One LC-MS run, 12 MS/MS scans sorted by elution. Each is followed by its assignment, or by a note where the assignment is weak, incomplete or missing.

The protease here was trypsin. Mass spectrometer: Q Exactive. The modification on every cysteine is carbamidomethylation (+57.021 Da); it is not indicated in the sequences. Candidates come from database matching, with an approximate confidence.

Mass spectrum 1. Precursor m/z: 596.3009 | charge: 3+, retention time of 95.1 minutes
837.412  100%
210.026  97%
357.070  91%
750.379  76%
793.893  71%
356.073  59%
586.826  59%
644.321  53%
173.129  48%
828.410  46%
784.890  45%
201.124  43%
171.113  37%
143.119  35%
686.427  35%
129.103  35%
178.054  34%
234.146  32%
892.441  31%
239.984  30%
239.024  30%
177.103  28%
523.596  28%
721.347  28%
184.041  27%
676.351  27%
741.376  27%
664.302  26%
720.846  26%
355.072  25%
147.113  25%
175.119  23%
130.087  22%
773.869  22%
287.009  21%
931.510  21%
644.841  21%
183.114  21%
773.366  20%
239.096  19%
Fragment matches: y1-18 (129.103); y1-17 (130.087); y1 (147.113); a2 (173.129); b2-18 (183.114); b2 (201.124); y2 (234.146); y10(2+) (586.826); b12(2+) (664.302); b13(2+) (720.846); b13(2+) 13C (721.347); y13-18(2+) (741.376); y13(2+) (750.379); y14-18(2+) (784.890); y14(2+) (793.893); y15-18(2+) (828.410); y15(2+) (837.412)
First choice: LSSPDDHVVLPEIISK + a calcium ion in place of two protons (+37.947 Da) (site open) (confidence 90%)

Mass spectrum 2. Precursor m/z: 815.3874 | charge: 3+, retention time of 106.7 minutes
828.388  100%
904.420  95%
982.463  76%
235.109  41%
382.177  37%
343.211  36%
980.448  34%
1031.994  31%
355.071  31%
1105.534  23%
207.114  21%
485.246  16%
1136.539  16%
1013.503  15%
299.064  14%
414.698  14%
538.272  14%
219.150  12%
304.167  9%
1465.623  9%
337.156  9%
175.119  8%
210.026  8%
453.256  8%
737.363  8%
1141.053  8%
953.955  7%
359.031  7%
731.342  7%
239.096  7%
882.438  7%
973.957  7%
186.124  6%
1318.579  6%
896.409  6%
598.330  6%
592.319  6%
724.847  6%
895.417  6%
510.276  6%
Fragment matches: y1 (175.119); GK internal (186.124); a2 (207.114); b2 (235.109); FVG internal (304.167); y3 (343.211); b3 (382.177); y8(2+) (414.698); a5 (510.276); b5 (538.272); y14(2+) (724.847); y7 (731.342); y21(3+) (737.363); y8 (828.388); y17-18(2+) (895.417); y17(2+) (904.420); y18(2+) (953.955); y19-17(2+) (973.957); y19(2+) (982.463); y10 (1013.503); y20(2+) (1031.994); y21(2+) (1105.534); y22(2+) (1141.053); b12 (1318.579)
First choice: YAFVGVPFDEGNIGKPGSEDAPR, carrying a sodium ion in place of a proton (+21.982 Da) at an undetermined site (confidence 90%)

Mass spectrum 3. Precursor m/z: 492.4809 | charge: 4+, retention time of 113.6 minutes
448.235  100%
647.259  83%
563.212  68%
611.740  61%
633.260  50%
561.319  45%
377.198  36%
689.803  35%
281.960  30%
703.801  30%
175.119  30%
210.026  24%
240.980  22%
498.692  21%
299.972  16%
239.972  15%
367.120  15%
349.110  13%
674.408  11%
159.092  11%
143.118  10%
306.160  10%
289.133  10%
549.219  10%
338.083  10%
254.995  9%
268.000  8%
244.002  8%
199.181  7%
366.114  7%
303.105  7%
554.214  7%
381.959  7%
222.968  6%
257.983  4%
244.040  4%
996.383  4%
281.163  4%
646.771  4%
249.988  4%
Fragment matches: imm W (159.092); y1 (175.119); y5(2+) (281.163); y2-17 (289.133); y2 (306.160); y3 (377.198); y4 (448.235); y5 (561.319); y6 (674.408); b9 (996.383)
First choice: SAWVENAAEEPALIAAMR plus a calcium ion in place of two protons (+37.947 Da), site not determined (confidence 40%)

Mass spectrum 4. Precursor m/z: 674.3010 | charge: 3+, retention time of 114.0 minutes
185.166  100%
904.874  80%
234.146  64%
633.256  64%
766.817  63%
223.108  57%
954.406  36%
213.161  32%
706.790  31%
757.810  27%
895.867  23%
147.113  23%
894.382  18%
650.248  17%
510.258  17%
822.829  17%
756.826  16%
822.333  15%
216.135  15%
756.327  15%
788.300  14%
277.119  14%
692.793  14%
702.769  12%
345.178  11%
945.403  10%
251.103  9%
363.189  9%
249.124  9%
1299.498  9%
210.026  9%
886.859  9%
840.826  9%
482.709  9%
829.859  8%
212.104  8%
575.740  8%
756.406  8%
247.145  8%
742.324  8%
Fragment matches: y1 (147.113); a2 (185.166); PN internal (212.104); b2 (213.161); y2-18 (216.135); y2 (234.146); VF internal (247.145); FE-28 internal (249.124); FE internal (277.119); y3-18 (345.178); y3 (363.189); y4 (510.258); y13-18(2+) (757.810); y13(2+) (766.817); y14-18(2+) (822.333); y14-17(2+) (822.829); y15-18(2+) (895.867); y15(2+) (904.874); y16-18(2+) (945.403); y16(2+) (954.406)
First choice: IVFEPNPEGEDFVFESK, carrying a calcium ion in place of two protons (+37.947 Da) at an undetermined site (confidence 45%); alternatively LVFEPNPEGEDFVFESK plus a calcium ion in place of two protons (+37.947 Da), site not determined (confidence 45%)
These differ only by I and L, which have the same mass.

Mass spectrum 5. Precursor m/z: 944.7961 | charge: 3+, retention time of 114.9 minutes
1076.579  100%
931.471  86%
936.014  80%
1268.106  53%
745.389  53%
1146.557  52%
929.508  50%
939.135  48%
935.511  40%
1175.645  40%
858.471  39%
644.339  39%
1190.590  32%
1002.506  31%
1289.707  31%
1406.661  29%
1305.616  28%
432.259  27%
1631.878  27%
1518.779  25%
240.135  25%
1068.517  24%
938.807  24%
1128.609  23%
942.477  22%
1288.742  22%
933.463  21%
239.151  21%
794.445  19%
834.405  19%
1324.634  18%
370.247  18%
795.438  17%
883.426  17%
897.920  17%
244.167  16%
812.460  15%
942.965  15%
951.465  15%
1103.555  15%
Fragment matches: b8 (834.405); y24(3+) (883.426); y8 (931.471); parent-18(3+) (938.807); parent-17(3+) (939.135); b18-18(2+) (942.477); b18-17(2+) (942.965); b18(2+) (951.465); y9 (1002.506); y19(2+) (1068.517); y10 (1103.555); y21(2+) (1146.557); y11 (1190.590); y23(2+) (1268.106); y12 (1305.616); y24(2+) (1324.634); y13 (1406.661)
First choice: ALIDQGVDIITQHTDSTAPMQVATER with a sodium ion in place of a proton (+21.982 Da) (unlocalised) (confidence 40%)

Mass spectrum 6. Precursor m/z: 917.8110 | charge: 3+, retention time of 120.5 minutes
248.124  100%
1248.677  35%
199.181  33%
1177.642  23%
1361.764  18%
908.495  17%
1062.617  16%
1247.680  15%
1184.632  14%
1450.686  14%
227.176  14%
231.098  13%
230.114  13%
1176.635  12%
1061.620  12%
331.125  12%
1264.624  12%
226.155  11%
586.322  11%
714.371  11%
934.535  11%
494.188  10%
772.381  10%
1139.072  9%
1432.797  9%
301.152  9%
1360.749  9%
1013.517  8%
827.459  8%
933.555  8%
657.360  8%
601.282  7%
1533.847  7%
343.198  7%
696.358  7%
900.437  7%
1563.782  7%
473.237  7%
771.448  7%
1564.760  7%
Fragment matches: a2 (199.181); b2 (227.176); y2-18 (230.114); y2-17 (231.098); y2 (248.124); TND internal (331.125); y3-18 (343.198); YTND internal (494.188); b7-18 (696.358); b7 (714.371); b8 (827.459); b10 (1013.517); b21(2+) (1139.072)
First choice: LIGSVDEIGEPKPISTFYTNDLLTQ isolated at M+1 (confidence 90%)

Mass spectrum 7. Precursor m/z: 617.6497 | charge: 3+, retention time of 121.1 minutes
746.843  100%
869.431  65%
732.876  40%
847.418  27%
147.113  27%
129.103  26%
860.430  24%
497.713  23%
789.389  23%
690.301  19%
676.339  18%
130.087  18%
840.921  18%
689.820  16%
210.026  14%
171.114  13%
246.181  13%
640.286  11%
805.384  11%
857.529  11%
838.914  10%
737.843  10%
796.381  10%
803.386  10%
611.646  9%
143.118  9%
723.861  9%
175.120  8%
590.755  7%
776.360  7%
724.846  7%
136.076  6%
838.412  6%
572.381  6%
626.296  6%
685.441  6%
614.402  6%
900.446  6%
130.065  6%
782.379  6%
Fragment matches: y1-18 (129.103); y1-17 (130.087); a2 (143.118); y1 (147.113); b2 (171.114); y2 (246.181); y5 (572.381); parent-18(3+) (611.646); y12(2+) (676.339); y13(2+) (732.876); y15(2+) (840.921); y7 (857.529); y16-18(2+) (860.430); y16(2+) (869.431)
First choice: IGTDLGLGNDWVVNIVK plus a calcium ion in place of two protons (+37.947 Da), site not determined (confidence 90%)

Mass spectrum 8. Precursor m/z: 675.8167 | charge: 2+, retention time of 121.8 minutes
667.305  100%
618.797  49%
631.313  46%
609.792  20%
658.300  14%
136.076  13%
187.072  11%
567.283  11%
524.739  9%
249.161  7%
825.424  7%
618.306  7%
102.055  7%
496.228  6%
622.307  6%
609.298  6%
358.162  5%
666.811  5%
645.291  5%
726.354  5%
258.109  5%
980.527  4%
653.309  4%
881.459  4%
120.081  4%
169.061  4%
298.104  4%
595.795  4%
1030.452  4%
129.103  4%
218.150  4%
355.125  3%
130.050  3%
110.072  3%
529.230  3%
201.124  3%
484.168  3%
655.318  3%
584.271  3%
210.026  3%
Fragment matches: imm F (120.081); imm Y (136.076); a2 (249.161); parent-18(2+) (666.811); parent-17(2+) (667.305); b9-18 (1030.452)
First choice: YLSTVLFEGLGN, carrying a calcium ion in place of two protons (+37.947 Da) at an undetermined site (confidence 40%)

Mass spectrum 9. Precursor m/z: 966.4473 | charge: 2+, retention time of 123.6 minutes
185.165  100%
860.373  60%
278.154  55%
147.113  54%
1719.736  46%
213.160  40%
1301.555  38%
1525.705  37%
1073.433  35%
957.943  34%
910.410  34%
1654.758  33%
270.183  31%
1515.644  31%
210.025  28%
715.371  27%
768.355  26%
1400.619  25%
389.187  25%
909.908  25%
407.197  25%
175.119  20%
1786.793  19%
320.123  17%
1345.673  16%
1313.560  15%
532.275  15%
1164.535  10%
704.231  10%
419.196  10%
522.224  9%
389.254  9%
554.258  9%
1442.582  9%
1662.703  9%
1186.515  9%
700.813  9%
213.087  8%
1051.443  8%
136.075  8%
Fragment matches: y1 (147.113); a2 (185.165); b2 (213.160); b3 (270.183); y2 (278.154); GFD internal (320.123); y3-18 (389.187); y3 (407.197); VGFD internal (419.196); y4 (522.224); b5 (532.275); y12(2+) (700.813); b7 (768.355); y15(2+) (860.373); y16(2+) (909.908); y16(2+) 13C (910.410); parent-17(2+) (957.943); y10 (1164.535); y11 (1301.555); y12 (1400.619); y13 (1515.644); b14 (1525.705); b15 (1654.758); y14 (1662.703); y15 (1719.736)
First choice: LVGFDVDIANALCDEMK with a sodium ion in place of a proton (+21.982 Da); the site is not settled (confidence 90%)

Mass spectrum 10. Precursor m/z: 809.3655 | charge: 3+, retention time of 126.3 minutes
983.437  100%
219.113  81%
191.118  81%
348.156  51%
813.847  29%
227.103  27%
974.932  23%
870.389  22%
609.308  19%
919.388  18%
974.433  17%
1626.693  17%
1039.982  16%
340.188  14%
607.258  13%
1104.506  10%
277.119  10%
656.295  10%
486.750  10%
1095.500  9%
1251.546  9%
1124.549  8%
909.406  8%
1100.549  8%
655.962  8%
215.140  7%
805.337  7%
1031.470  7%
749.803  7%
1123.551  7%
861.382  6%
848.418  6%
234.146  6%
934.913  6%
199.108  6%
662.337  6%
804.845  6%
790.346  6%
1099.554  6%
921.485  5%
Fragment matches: a2 (191.118); PE-28 internal (199.108); b2 (219.113); PE internal (227.103); y2 (234.146); FE internal (277.119); ELP internal (340.188); b3 (348.156); y5 (609.308); y13-18(2+) (804.845); y13-17(2+) (805.337); y13(2+) (813.847); y14-18(2+) (861.382); y14(2+) (870.389); y8 (921.485); y15(2+) (934.913); y16-18(2+) (974.433); y16-17(2+) (974.932); y16(2+) (983.437); y17-17(2+) (1031.470); y17(2+) (1039.982); y18-18(2+) (1095.500); y18(2+) (1104.506); y10 (1251.546); y13 (1626.693)
First choice: AFELPELPYDYEALQPFMSK + a calcium ion in place of two protons (+37.947 Da) (site open) (confidence 90%)

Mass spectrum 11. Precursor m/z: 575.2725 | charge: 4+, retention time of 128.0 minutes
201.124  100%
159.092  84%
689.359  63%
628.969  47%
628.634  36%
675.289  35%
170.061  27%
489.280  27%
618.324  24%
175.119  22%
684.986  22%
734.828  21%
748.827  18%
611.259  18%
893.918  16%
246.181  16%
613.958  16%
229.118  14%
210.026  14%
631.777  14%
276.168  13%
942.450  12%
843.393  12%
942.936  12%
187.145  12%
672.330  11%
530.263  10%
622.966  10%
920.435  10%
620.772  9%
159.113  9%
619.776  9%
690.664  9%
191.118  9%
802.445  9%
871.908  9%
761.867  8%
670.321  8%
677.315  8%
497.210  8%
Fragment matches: imm W (159.092); y1 (175.119); a2 (201.124); b2 (229.118); y2 (276.168); y4 (489.280); y5 (618.324); y6-17 (672.330); y6 (689.359); y7 (802.445); y14(2+) (843.393); y15(2+) (893.918); y16(2+) (942.450)
First choice: DIWPTNVEIDQFIAENVTR and a calcium ion in place of two protons (+37.947 Da), position not fixed by the fragments (confidence 90%)

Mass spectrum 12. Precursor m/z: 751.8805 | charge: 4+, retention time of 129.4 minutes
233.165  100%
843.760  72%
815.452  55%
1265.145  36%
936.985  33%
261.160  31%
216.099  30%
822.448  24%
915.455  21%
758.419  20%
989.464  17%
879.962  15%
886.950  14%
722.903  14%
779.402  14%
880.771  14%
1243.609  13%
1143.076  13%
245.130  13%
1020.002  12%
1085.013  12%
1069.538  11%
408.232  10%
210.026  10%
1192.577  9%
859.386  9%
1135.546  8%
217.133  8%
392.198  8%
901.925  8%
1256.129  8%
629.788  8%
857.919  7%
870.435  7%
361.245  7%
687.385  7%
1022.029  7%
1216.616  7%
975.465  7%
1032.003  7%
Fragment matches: SQ internal (216.099); PF-28 internal (217.133); a2 (233.165); PF internal (245.130); b2 (261.160); y3 (361.245); PFF internal (392.198); y7(2+) (408.232); y7 (815.452); y18-18(2+) (975.465); y19(2+) (1020.002); y20(2+) (1069.538); y21(2+) (1143.076); y22(2+) (1216.616); y23-18(2+) (1256.129); y23(2+) (1265.145)
First choice: FLSQPFFVAEVFTGSPGQLVPLEDTIK + a calcium ion in place of two protons (+37.947 Da) (site open) (confidence 40%)